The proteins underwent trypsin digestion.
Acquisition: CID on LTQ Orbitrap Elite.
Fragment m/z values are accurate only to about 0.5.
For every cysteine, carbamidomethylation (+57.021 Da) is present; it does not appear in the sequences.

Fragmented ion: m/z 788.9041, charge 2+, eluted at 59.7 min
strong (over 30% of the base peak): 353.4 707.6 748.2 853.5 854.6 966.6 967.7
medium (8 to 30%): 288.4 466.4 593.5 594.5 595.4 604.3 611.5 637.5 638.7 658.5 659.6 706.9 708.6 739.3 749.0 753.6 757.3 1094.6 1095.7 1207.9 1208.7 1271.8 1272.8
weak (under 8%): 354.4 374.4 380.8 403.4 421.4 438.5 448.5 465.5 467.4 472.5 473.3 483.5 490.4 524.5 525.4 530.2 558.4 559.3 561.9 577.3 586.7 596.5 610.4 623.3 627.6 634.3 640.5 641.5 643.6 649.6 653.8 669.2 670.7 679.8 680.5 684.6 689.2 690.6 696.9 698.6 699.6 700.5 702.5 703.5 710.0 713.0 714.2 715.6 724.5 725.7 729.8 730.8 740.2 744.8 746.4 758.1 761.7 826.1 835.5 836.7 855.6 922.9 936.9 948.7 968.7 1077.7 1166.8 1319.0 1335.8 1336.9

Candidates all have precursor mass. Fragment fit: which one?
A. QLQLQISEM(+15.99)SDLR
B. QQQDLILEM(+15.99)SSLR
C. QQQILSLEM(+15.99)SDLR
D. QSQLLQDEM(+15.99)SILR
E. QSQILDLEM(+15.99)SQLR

The answer is A, QLQLQISEM(+15.99)SDLR.

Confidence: 99%
Peak labels:
- y2, 288.4
- b3-NH3, 353.4
- b3-NH3+i, 354.4
- y3, 403.4
- b4-H2O, 465.5
- b4-NH3, 466.4
- b4-NH3+i, 467.4
- y4-H2O, 472.5
- b4, 483.5
- y4, 490.4
- b5-H2O, 593.5
- b5-NH3, 594.5
- y10²⁺, 604.3
- b5, 611.5
- y5, 637.5
- b6-NH3, 707.6
- b6-NH3+i, 708.6
- y7-H2O, 835.5
- y7, 853.5
- y7+i, 854.6
- y8-H2O, 948.7
- y8, 966.6
- y8+i, 967.7
- y9-NH3, 1077.7
- y9, 1094.6
- y10, 1207.9
- y10+i, 1208.7
- b11-H2O, 1271.8
- y11, 1335.8